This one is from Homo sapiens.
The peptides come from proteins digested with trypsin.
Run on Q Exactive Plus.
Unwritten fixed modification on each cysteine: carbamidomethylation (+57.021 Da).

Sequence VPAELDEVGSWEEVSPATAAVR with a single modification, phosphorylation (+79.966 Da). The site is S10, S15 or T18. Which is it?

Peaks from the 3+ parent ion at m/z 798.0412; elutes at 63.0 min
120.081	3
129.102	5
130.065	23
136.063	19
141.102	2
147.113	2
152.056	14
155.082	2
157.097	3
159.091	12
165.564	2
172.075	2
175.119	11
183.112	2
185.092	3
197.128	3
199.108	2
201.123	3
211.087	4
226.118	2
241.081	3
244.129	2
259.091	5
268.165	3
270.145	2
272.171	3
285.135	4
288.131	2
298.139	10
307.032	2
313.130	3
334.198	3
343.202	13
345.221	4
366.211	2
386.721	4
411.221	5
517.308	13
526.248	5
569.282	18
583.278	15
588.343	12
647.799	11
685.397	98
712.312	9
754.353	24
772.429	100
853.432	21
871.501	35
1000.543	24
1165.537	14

S10 bears the modification, and the peptide is VPAELDEVGS[Phospho]WEEVSPATAAVR. The evidence from y8 at 772.429, y9 at 871.501 and y10 at 1000.543 fits S10 and not S15. There is a fit between y7 at 685.397, y8 at 772.429 and y9 at 871.501 and S10, and none between y7 at 685.397, y8 at 772.429 and y9 at 871.501 and T18.

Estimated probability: 0.99
Assigned peaks: 772.429 = y8 | 685.397 = y7 | 871.501 = y9 | 1000.543 = y10 | 754.353 = b7 | 853.432 = b8 | 1165.537 = b11-H3PO4 | 517.308 = y5 | 343.202 = y7++ | 588.343 = y6 | 159.091 = Imm-W | 175.119 = y1 | 298.139 = int. PAE | 411.221 = int. PAEL | 526.248 = int. PAELD | 129.102 = int. VG-CO | 259.091 = int. EE | 345.221 = y3 | 386.721 = y8++ | 241.081 = int. EE-H2O | 197.128 = b2 | 268.165 = b3 | 185.092 = int. SP | 157.097 = int. VG | 334.198 = y7-H2O++ | 244.129 = int. ATA | 270.145 = int. PAT | 226.118 = int. ATA-H2O